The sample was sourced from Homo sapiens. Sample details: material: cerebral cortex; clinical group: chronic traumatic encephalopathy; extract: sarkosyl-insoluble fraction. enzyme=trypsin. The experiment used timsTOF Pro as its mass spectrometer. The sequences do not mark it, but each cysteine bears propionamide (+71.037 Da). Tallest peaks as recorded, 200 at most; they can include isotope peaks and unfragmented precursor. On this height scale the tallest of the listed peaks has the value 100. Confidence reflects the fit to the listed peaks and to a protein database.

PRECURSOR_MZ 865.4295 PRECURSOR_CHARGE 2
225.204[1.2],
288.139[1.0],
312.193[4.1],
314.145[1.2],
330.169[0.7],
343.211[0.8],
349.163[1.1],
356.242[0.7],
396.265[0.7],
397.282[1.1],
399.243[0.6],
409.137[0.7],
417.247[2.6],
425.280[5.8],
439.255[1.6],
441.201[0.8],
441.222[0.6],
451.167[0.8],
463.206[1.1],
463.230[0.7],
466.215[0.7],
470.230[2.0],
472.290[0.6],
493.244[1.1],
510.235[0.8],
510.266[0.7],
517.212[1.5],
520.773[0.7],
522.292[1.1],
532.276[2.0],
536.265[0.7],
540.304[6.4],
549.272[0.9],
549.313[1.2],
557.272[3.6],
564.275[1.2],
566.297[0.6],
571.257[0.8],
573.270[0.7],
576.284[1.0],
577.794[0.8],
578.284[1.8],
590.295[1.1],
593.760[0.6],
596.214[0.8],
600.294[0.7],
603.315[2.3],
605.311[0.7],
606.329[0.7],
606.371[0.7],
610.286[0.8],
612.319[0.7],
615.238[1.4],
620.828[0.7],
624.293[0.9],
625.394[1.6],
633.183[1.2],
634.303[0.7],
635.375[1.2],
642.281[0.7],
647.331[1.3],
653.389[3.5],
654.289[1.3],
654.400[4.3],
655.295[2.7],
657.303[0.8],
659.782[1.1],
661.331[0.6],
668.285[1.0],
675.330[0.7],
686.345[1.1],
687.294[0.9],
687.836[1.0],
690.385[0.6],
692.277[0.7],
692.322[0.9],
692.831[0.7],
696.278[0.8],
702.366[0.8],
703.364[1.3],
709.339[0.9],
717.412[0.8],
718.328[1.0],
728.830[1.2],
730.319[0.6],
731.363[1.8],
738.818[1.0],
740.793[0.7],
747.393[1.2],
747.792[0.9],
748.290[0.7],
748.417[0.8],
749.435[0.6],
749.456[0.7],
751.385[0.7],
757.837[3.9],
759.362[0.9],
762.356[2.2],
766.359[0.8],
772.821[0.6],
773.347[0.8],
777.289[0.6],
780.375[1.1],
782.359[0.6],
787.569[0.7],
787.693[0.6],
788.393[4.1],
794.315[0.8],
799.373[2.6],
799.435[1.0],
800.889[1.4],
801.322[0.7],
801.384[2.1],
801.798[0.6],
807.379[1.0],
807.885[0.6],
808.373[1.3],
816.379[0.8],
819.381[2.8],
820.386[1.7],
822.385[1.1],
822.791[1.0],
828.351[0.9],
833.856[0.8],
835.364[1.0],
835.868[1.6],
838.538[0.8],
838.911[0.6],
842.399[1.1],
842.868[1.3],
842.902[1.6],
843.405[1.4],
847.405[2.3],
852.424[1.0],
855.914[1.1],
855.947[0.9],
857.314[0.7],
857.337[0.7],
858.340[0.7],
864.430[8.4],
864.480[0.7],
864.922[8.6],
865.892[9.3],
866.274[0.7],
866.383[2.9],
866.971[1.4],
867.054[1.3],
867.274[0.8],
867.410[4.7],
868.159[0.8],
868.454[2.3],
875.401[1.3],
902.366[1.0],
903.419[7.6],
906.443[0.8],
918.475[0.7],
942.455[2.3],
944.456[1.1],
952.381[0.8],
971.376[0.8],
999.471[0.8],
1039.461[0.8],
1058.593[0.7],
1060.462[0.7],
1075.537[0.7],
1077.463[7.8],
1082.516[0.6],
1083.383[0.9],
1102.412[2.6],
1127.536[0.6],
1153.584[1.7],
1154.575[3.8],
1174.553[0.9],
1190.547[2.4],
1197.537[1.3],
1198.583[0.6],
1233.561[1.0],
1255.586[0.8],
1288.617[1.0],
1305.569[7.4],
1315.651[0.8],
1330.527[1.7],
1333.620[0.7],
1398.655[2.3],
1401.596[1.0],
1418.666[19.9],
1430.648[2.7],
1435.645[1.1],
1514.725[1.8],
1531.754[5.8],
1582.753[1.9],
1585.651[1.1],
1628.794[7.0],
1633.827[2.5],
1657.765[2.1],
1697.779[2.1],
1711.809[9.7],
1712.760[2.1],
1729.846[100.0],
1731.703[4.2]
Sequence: TPLIDLCDGQADQAAK [99%]
Calculated mass: 1728.8352 Da
Mass error: +5.3 ppm
Cleavages seen: 12 of 15
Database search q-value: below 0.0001
Protein match: Constitutive coactivator of PPAR-gamma-like protein 1 (FAM120A, Q9NZB2)
Protein's organism: Homo sapiens
Observed mass: 1728.844 Da
Order taken from the database: Q13-K16
Peak identities: [(312.193, "b3"), (397.282, "a4"), (417.247, "y4"), (425.280, "b4"), (439.255, "internal PLID"), (522.292, "b5-18"), (532.276, "y5"), (540.304, "b5"), (603.315, "y6"), (625.394, "a6"), (635.375, "b6-18"), (653.389, "b6"), (731.363, "y7"), (788.393, "y8"), (903.419, "y9"), (942.455, "b8"), (999.471, "b9"), (1077.463, "y10"), (1127.536, "b10"), (1190.547, "y11"), (1198.583, "b11"), (1305.569, "y12"), (1418.666, "y13"), (1514.725, "y14-17"), (1531.754, "y14"), (1628.794, "y15"), (1729.846, "prec")]